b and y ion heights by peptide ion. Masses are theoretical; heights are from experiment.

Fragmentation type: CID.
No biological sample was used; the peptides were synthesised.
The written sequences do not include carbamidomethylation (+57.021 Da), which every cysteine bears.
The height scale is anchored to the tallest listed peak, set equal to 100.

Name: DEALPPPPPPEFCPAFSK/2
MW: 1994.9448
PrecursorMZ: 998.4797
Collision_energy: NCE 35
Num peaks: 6
590.28 1 y10++
687.33 15 y12++
784.38 100 y14++
1373.66 1 y12
1470.71 1 y13
1567.76 2 y14

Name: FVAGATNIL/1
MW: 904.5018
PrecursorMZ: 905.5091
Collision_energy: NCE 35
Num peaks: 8
446.24 3 b5
460.28 2 y4
547.29 4 b6
588.34 4 y6
659.37 18 y7
661.33 9 b7
758.44 2 y8
774.41 100 b8

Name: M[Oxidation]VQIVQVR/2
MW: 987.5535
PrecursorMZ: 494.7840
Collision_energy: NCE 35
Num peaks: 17
175.12 7 y1
247.11 22 b2
251.16 4 y4++
274.19 15 y2
307.70 4 y5++
371.73 6 y6++
375.17 34 b3
402.25 46 y3
421.27 7 y7++
488.25 32 b4
501.31 47 y4
587.32 30 b5
614.40 50 y5
715.38 8 b6
742.46 100 y6
814.45 11 b7
841.53 9 y7

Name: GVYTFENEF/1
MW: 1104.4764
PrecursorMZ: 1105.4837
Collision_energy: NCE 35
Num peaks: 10
409.17 1 y3
421.21 1 b4
538.21 2 y4
568.28 4 b5
685.28 14 y5
697.32 14 b6
786.33 19 y6
811.36 11 b7
940.40 100 b8
949.39 27 y7

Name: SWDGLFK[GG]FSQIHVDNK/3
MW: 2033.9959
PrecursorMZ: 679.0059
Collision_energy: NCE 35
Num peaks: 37
261.16 18 y2
274.12 18 b2
363.20 2 y6++
376.18 5 y3
389.15 10 b3
427.23 5 y7++
446.17 4 b4
470.75 6 y8++
474.73 2 b7++
475.25 7 y4
544.28 12 y9++
548.27 4 b8++
559.25 3 b5
591.78 3 b9++
612.31 14 y5
655.81 5 b10++
665.35 12 y10++
706.32 3 b6
712.35 2 b11++
725.39 5 y6
738.88 33 y11++
780.88 5 b12++
795.43 12 y12++
823.94 42 y13++
830.42 6 b13++
853.45 4 y7
881.45 100 y14++
887.93 39 b14++
940.48 5 y8
944.95 4 b15++
948.46 4 b7
974.49 12 y15++
1087.55 7 y9
1095.53 3 b8
1182.56 1 b9
1310.62 1 b10
1329.69 1 y10

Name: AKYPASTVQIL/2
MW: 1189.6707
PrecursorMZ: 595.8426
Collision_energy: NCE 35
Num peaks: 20
200.14 7 b2
245.19 7 y2
363.20 6 b3
373.24 3 y3
460.26 4 b4
472.31 8 y4
473.75 9 b9++
530.30 100 b10++
531.29 35 b5
560.32 6 y10++
573.36 9 y5
618.32 3 b6
660.39 4 y6
719.37 10 b7
731.43 2 y7
818.44 9 b8
828.48 18 y8
946.50 14 b9
991.55 29 y9
1059.58 4 b10

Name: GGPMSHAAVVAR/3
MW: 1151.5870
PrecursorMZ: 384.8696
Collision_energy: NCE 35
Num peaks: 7
345.22 21 y3
355.16 21 b8++
404.69 29 b9++
405.73 57 y8++
444.29 21 y4
471.25 29 y9++
519.78 100 y10++

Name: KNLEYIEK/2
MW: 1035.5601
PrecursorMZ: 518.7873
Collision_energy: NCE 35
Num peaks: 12
243.15 3 b2
276.16 7 y2
356.23 1 b3
389.24 4 y3
485.27 5 b4
552.30 19 y4
648.34 5 b5
681.35 14 y5
761.42 13 b6
794.43 32 y6
890.46 17 b7
908.47 100 y7

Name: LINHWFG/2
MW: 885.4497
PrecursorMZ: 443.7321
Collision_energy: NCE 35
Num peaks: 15
223.11 17 y2
227.18 27 b2
239.64 2 b4++
330.65 6 y5++
332.68 2 b5++
341.22 5 b3
387.19 20 y6++
406.22 100 b6++
409.19 9 y3
478.28 3 b4
546.25 4 y4
660.29 79 y5
664.36 25 b5
773.37 8 y6
811.42 7 b6

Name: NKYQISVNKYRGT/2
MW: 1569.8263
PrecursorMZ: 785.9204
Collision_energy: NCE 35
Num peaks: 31
243.15 6 b2
333.19 3 y3
367.70 3 b6++
406.21 19 b3
417.23 4 b7++
419.23 1 y7++
462.75 3 y8++
474.25 3 b8++
496.25 18 y4
519.29 11 y9++
534.27 7 b4
538.30 11 b9++
583.32 6 y10++
619.83 6 b10++
624.35 26 y5
647.35 11 b5
664.85 60 y11++
697.88 25 b11++
726.39 100 b12++
728.90 40 y12++
734.38 18 b6
738.39 43 y6
833.45 14 b7
837.46 22 y7
924.49 97 y8
947.49 11 b8
1037.57 54 y9
1075.59 6 b9
1165.63 69 y10
1238.65 3 b10
1328.70 47 y11

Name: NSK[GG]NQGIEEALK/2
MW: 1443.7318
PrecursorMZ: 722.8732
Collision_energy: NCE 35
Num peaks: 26
260.20 6 y2
331.23 11 y3
351.71 1 y6++
372.18 3 b6++
444.22 18 b3
460.28 17 y4
493.24 1 b8++
501.27 4 y9++
558.26 11 b4
589.32 36 y5
593.28 7 b10++
622.34 54 y10++
649.82 7 b11++
665.85 100 y11++
686.32 24 b5
702.40 22 y6
743.34 3 b6
759.42 42 y7
856.43 13 b7
887.48 22 y8
985.47 8 b8
1001.53 53 y9
1114.51 5 b9
1185.55 8 b10
1243.66 2 y10
1298.63 10 b11

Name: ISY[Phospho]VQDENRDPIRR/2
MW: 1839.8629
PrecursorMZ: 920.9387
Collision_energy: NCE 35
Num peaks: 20
444.15 1 b3
463.77 3 y7++
528.29 15 y8++
541.36 62 y4
543.22 3 b4
585.80 1 y9++
593.25 1 b9++
656.38 3 y5
699.29 2 b11++
755.83 2 b12++
786.31 11 b6
812.48 3 y6
820.88 3 y12++
833.88 2 b13++
864.40 19 y13++
1055.57 10 y8
1185.49 6 b9
1300.52 100 b10
1510.66 2 b12
1666.76 5 b13

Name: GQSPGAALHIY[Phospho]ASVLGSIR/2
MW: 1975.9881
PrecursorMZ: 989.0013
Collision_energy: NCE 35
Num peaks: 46
370.17 1 b4
375.24 2 y3
410.21 3 b9++
427.19 2 b5
432.26 9 y4
466.75 1 b10++
498.23 2 b6
523.26 2 y9++
545.34 10 y5
569.27 5 b7
588.27 4 b11++
623.78 2 b12++
644.41 6 y6
648.33 8 y11++
667.30 2 b13++
682.35 7 b8
704.87 4 y12++
716.83 2 b14++
731.44 12 y7
740.39 10 y13++
773.38 2 b15++
775.91 11 y14++
802.48 16 y8
804.42 36 y15++
819.41 12 b9
845.40 3 b17++
852.95 100 y16++
896.46 51 y17++
932.49 23 b10
960.49 18 y18++
1045.51 29 y9
1158.59 27 y10
1175.52 8 b11
1246.56 8 b12
1295.65 49 y11
1333.59 4 b13
1408.73 18 y12
1432.66 11 b14
1479.77 11 y13
1545.75 10 b15
1550.81 3 y14
1602.77 2 b16
1607.83 2 y15
1689.80 2 b17
1704.88 3 y16
1802.88 3 b18